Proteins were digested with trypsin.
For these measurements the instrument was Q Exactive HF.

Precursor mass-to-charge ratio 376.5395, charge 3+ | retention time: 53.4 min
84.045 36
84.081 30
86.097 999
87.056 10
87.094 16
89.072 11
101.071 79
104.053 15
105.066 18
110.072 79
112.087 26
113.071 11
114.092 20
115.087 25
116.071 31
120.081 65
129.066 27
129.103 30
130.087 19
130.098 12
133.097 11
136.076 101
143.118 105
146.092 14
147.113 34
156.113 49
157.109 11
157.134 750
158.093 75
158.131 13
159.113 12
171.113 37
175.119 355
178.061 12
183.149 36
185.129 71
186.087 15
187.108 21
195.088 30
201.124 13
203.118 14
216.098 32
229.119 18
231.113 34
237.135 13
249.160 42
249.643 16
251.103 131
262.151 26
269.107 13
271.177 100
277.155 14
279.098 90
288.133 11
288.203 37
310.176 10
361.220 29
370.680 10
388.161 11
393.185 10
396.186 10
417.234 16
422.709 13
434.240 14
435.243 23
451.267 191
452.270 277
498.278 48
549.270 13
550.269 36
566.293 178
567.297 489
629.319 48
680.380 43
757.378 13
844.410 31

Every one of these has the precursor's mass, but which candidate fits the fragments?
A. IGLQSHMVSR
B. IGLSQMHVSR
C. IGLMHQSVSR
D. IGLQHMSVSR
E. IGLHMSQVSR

(B)

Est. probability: 99%
Peak annotations: 86.10: imm(L/I); 175.12: y(1); 143.12: a(2); 101.07: imm(Q); 110.07: imm(H); 158.09: y(1)-17; 629.32: y(5); 498.28: y(4); 171.11: b(2); 84.05: imm(Q-17); 844.41: y(7); 361.22: y(3); 262.15: y(2); 112.09: imm(R-17); 249.64: y(4)(2+); 104.05: imm(M); 757.38: y(6); 422.71: y(7)(2+); 157.11: y(1)-18; 370.68: y(6)-17(2+)